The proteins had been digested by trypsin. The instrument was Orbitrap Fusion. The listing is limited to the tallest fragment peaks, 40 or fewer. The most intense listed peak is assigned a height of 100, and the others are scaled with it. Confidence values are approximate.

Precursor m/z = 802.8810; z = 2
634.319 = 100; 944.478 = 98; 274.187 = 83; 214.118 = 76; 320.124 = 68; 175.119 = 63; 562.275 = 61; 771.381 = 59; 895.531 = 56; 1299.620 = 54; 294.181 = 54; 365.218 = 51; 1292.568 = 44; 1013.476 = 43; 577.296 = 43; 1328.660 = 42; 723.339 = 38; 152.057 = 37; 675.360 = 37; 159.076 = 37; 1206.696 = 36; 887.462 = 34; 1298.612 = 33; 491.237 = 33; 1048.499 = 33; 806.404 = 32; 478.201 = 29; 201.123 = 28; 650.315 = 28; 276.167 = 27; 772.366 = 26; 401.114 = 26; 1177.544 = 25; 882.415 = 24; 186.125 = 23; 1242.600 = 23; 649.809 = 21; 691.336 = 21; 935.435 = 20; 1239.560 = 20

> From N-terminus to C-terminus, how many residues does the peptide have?
Length: 14 residues.

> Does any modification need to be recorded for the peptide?
No, none to report.

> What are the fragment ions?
[(175.119, "y1 +R"), (491.237, "y4 +GQM"), (562.275, "y5 +A"), (675.360, "y6 +I"), (806.404, "y7 +M"), (1048.499, "y9 +NQ"), (1177.544, "y10 +E"), (1292.568, "y11 +D"), (214.118, "b2 +VN"), (186.125, "a2")]

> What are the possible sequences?
VNVDENQMIAGQMR (99%)
Looks chimeric with: SAFGDLNQHGPDAFK, 2+, precursor 802.38. Ions: b2 159.076, y2 294.181, y3 365.218, y5 577.296, y6 634.319, y7 771.381, y9 1013.476, y12 1298.612